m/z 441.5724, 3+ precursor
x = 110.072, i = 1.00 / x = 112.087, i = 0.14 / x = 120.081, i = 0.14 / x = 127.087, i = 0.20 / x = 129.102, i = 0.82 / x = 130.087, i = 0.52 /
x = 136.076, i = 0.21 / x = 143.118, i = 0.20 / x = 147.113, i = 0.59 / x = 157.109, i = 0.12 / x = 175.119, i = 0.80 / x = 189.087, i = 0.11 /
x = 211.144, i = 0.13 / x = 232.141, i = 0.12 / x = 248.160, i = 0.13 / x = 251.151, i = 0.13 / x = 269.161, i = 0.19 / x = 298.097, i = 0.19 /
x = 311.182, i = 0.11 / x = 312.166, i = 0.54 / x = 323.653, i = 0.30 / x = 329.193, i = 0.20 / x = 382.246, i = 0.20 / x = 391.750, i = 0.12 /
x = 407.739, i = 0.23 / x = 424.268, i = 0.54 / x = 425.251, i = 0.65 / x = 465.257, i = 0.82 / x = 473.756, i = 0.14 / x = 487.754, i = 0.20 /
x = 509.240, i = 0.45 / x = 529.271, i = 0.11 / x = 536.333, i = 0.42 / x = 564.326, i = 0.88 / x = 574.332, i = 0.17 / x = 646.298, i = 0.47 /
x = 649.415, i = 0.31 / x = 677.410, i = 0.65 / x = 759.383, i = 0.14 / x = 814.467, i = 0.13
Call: (cam)-RPPGVLHC(cam)TTK
Match confidence: 0.55
Observed mass: 1321.695 Da
Fragment ions:
x = 110.072, i = 1.00, label = imm. H / x = 112.087, i = 0.14, label = imm. R-NH3 / x = 120.081, i = 0.14, label = ? / x = 127.087, i = 0.20, label = ? / x = 129.102, i = 0.82, label = y1-H2O / x = 130.087, i = 0.52, label = y1-NH3 /
x = 136.076, i = 0.21, label = ? / x = 143.118, i = 0.20, label = ? / x = 147.113, i = 0.59, label = y1 / x = 157.109, i = 0.12, label = ? / x = 175.119, i = 0.80, label = ? / x = 189.087, i = 0.11, label = ? /
x = 211.144, i = 0.13, label = ? / x = 232.141, i = 0.12, label = ? / x = 248.160, i = 0.13, label = y2 / x = 251.151, i = 0.13, label = int. LH / x = 269.161, i = 0.19, label = ? / x = 298.097, i = 0.19, label = int. HC(cam) /
x = 311.182, i = 0.11, label = b2 / x = 312.166, i = 0.54, label = ? / x = 323.653, i = 0.30, label = y5^2+ / x = 329.193, i = 0.20, label = ? / x = 382.246, i = 0.20, label = ? / x = 391.750, i = 0.12, label = ? /
x = 407.739, i = 0.23, label = b7^2+ / x = 424.268, i = 0.54, label = ? / x = 425.251, i = 0.65, label = ? / x = 465.257, i = 0.82, label = b4 / x = 473.756, i = 0.14, label = ? / x = 487.754, i = 0.20, label = b8^2+ /
x = 509.240, i = 0.45, label = y4 / x = 529.271, i = 0.11, label = b9-H2O^2+ / x = 536.333, i = 0.42, label = a5 / x = 564.326, i = 0.88, label = b5 / x = 574.332, i = 0.17, label = ? / x = 646.298, i = 0.47, label = y5 /
x = 649.415, i = 0.31, label = a6 / x = 677.410, i = 0.65, label = b6 / x = 759.383, i = 0.14, label = y6 / x = 814.467, i = 0.13, label = b7

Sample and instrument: Source organism: Mus musculus. Sample details: genotype: wild type. The proteins underwent trypsin digestion. Peptides were fragmented with HCD and the spectra were recorded on Q Exactive Plus.